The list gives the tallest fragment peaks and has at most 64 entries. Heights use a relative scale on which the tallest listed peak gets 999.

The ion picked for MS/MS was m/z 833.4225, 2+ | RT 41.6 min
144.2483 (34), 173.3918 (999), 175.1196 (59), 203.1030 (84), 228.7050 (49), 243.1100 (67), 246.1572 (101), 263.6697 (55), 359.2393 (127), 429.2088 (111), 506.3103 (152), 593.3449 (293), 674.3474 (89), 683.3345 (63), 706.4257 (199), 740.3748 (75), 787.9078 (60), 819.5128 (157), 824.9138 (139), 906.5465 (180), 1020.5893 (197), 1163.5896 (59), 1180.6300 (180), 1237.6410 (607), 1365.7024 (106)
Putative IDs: {"VSNQGC[Carbamidomethyl]NSLLSFLAR": "99%"}
Elemental formula: C70H116N22O23S | Error: +0.0 ppm | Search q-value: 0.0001 | Protein's organism: Ferrimicrobium acidiphilum | Measured neutral mass: 1664.830 Da
Annotated peaks:
144.2483 34 unknown
173.3918 999 unknown
175.1196 59 y1
203.1030 84 unknown
228.7050 49 unknown
243.1100 67 internal-NQ
246.1572 101 y2
263.6697 55 unknown
359.2393 127 y3
429.2088 111 b4
506.3103 152 y4
593.3449 293 y5
674.3474 89 y12-H2O²⁺
683.3345 63 unknown
706.4257 199 y6
740.3748 75 y13²⁺
787.9078 60 unknown
819.5128 157 y7
824.9138 139 precursor-NH3²⁺
906.5465 180 y8
1020.5893 197 y9
1163.5896 59 y10-NH3
1180.6300 180 y10
1237.6410 607 y11
1365.7024 106 y12

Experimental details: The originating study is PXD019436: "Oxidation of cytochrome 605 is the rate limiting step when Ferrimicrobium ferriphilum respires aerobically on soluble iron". The sample was prepared from Ferrimicrobium acidiphilum DSM 19497. Sample conditions: run type: fraction series; strain: DSM 19497; material: cells; fraction: basic reverse phase fraction 04. Cleavage enzyme: trypsin. Measured on Orbitrap Fusion (HCD).